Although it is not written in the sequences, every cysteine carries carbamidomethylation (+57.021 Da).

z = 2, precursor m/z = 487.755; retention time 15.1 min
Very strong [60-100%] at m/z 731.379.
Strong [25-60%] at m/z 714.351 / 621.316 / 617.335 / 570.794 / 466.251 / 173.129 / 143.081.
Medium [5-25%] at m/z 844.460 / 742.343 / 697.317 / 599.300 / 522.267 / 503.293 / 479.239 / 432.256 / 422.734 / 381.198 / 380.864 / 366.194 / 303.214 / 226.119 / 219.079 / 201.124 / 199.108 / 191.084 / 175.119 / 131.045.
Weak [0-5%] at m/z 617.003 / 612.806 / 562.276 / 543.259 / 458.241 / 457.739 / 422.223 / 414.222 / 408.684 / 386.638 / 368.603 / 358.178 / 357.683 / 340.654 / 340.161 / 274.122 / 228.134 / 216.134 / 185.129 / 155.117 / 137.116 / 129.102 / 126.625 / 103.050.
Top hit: (carb)-SINNAEKR
Est. probability: 99%
Molecular formula: C38H67N15O15
Monoisotopic mass: 973.4941 Da
Matched intensity: 50%
Backbone bonds with an ion: 7 of 7
Precursor neutral mass: 973.495 Da
Residues the ladder does not order: none
Interpreted peaks: 103.05 -> a1, 131.05 -> b1, 175.12 -> y1, 216.13 -> a2, 226.12 -> b2-H2O, 228.13 -> int. IN, 303.21 -> y2, 340.16 -> b3-H2O, 357.68 -> y6-NH3²⁺, 366.19 -> y6²⁺, 414.22 -> y7-NH3²⁺, 422.73 -> y7²⁺, 432.26 -> y3, 479.24 -> precursor-NH3²⁺, 503.29 -> y4, 543.26 -> b5, 617.34 -> y5, 714.35 -> y6-NH3, 731.38 -> y6, 844.46 -> y7

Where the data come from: Sample: Homo sapiens. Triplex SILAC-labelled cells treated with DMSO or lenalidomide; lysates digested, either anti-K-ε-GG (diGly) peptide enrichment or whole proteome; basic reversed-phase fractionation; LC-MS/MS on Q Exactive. Recorded for this sample: extract: whole proteome; method: triplex SILAC (light/medium/heavy), basic reversed-phase fractionation, Q Exactive; silac mix: light lenalidomide 1 uM, medium lenalidomide 10 uM, heavy DMSO; fraction: 04. The digest was prepared with trypsin. Tandem mass spectra were obtained by HCD.